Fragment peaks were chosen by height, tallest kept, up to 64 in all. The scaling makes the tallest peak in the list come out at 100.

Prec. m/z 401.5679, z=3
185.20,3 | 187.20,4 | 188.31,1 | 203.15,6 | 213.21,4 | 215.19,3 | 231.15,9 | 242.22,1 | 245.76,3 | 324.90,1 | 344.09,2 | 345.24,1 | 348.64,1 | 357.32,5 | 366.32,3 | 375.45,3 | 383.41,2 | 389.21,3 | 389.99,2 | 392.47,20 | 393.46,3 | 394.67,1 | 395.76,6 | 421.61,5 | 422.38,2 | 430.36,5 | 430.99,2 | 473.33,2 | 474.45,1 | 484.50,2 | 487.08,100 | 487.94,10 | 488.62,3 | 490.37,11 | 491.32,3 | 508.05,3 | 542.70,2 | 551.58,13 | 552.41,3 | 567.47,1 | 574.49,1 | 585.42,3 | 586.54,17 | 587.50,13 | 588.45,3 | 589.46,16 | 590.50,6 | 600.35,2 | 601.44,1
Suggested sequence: TEIQLKPFAR [near certain, 99%]
Modified residues: none
Theoretical neutral mass: 1201.6819 Da
Precursor mass error: -0.0 ppm
Share of listed intensity explained: 49%
Bonds covered: 6 of 9
Observed mass: 1201.682 Da
Residues the ladder does not order: P7-R10
Interpreted peaks: 490.37 (y4); 366.32 (y6(2+)); 430.36 (y7(2+)); 487.08 (y8(2+)); 551.58 (y9(2+)); 231.15 (b2); 585.42 (b5); 213.21 (b2-18); 203.15 (a2); 491.32 (y4 iso1)

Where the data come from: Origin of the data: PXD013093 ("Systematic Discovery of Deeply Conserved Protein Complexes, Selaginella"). Organism of origin: Selaginella moellendorffii. Experimental condition: run type: fraction series; material: green tissue; extract: native protein extract, size exclusion chromatography; fraction: SEC fraction 05. Proteins were digested with trypsin. Mass spectrometer: Orbitrap Fusion Lumos. MS2 resolution: low (0.5 m/z tolerance).